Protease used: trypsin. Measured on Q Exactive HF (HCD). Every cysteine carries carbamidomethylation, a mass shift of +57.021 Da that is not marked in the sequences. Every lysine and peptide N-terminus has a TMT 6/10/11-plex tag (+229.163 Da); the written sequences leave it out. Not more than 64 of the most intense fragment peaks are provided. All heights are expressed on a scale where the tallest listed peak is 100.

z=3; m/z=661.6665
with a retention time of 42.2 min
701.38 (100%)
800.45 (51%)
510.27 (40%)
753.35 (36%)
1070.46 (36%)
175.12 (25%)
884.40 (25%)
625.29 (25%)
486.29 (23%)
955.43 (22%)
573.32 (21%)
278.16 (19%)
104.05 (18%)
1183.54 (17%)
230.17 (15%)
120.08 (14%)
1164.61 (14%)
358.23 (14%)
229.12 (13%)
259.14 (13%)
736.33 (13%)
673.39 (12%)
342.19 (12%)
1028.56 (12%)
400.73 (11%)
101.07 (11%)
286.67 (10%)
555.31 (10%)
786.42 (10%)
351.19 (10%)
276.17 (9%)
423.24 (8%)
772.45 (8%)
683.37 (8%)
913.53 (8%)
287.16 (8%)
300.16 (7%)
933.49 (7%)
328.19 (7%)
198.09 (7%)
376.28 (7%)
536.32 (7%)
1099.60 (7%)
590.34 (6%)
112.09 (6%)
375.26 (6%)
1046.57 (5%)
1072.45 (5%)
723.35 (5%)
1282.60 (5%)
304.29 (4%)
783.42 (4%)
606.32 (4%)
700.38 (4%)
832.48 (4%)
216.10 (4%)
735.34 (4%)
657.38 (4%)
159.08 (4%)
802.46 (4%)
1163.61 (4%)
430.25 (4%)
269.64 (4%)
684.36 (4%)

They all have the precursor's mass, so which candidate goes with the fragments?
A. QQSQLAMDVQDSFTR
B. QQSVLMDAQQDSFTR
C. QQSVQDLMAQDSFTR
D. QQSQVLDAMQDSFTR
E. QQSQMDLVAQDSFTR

Result: D, QQSQVLDAMQDSFTR. b and y ions matched: 11 for A, 9 for B, 13 for C, 19 for D and 11 for E.

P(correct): 99%
Identified fragments: 175.12 y1 +R, 276.17 y2 +T, 423.24 y3 +F, 510.27 y4 +S, 625.29 y5 +D, 753.35 y6 +Q, 884.40 y7 +M, 955.43 y8 +A, 1070.46 y9 +D, 1183.54 y10 +L, 1282.60 y11 +V, 358.23 b1 +Q, 486.29 b2 +Q, 573.32 b3 +S, 701.38 b4 +Q, 800.45 b5 +V, 913.53 b6 +L, 1028.56 b7 +D, 1099.60 b8 +A, 259.14 y2-NH3, 735.34 y6-H2O, 736.33 y6-NH3, 555.31 b3-H2O, 683.37 b4-H2O, 684.36 b4-NH3, 783.42 b5-NH3, 673.39 a4, 772.45 a5, 198.09 internal-QS-H2O, 216.10 internal-QS, 229.12 internal-LD, 300.16 internal-LDA, 328.19 internal-VLD, 101.07 imm Q, 104.05 imm M, 112.09 imm R-NH3, 120.08 imm F, 230.17 whole tag
Probable second peptide in the scan: AELNEFLTR (2+, m/z 661.37): 430.25 b2, 536.32 y4, 657.38 b4, 786.42 b5, 933.49 b6, 1046.57 b7